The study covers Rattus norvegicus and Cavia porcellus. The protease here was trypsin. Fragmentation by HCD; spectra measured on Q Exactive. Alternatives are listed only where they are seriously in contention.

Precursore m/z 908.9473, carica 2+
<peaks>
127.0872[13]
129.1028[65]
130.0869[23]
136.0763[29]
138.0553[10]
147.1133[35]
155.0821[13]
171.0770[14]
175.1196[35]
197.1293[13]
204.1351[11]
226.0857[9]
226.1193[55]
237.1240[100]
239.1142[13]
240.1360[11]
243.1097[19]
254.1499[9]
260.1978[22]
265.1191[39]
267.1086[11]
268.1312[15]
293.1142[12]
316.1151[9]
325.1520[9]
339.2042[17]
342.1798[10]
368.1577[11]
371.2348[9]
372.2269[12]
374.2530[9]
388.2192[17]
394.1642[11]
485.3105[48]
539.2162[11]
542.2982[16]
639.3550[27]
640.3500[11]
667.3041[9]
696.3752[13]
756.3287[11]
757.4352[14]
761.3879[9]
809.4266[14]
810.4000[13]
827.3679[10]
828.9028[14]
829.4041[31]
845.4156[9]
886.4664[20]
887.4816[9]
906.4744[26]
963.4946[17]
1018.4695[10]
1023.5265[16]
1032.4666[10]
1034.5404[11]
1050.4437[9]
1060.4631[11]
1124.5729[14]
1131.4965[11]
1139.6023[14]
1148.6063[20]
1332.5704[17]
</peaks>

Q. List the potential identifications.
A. TYEEGLTHEASNPQLK (confidence 99%)

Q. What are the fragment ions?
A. 237.1240 is a2; 129.1028 is y1-18; 485.3105 is y4; 265.1191 is b2; 147.1133 is y1; 136.0763 is immonium Y; 130.0869 is y1-17; 260.1978 is y2; 886.4664 is y8; 339.2042 is int. PQL; 1332.5704 is b12; 1023.5265 is y9; 1124.5729 is y10; 394.1642 is b3; 368.1577 is int. THE; 1131.4965 is b10; 1060.4631 is b9; 1032.4666 is a9; 316.1151 is int. EEG

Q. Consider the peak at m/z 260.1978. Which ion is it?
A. The identity of the m/z 260.1978 peak is y2: the last 2 residues (LK), charge 1+.

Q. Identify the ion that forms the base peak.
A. m/z 237.1240 corresponds to a2, i.e. the first 2 residues (TY), charge 1+, minus CO.

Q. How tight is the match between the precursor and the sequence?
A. We calculate m/z 908.9392, so the error is +8.9 ppm.

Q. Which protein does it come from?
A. Stress-induced-phosphoprotein 1 (STIP1, A0A286XCL4, Cavia porcellus), residues 94 to 109.